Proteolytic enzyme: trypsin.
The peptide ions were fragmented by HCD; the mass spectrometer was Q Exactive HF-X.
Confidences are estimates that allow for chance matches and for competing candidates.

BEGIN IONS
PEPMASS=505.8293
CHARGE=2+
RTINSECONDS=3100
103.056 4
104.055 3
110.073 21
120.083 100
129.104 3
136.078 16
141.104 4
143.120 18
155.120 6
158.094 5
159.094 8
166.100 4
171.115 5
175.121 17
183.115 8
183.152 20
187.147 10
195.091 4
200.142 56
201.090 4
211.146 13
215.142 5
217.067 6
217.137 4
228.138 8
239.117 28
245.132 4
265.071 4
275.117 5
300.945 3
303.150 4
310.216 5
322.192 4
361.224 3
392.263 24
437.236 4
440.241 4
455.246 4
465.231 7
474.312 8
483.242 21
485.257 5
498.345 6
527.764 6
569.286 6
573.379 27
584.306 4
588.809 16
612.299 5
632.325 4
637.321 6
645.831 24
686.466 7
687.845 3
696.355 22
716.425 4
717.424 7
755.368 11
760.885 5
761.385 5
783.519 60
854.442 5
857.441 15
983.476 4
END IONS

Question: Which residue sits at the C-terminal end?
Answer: Arginine, symbol R.

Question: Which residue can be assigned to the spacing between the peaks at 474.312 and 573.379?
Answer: The match is valine (V): gap 99.067, residue mass 99.068.

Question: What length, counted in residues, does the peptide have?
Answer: The peptide is 9 residues long.

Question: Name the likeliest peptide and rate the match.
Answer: NIPIVLVSR (very strong, 99%)

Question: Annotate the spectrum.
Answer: 158.094 y1-NH3; 175.121 y1; 200.142 a2; 228.138 b2; 310.216 int PIV; 361.224 y3; 392.263 y7^2; 474.312 y4; 573.379 y5; 686.466 y6; 783.519 y7
Looks chimeric with: HTPFFTNYRPQFYFR, charge 4, m/z 506.01; its peaks: 239.117 b2; 322.192 y2; 483.242 b4; 485.257 y3; 632.325 y4; 857.441 y6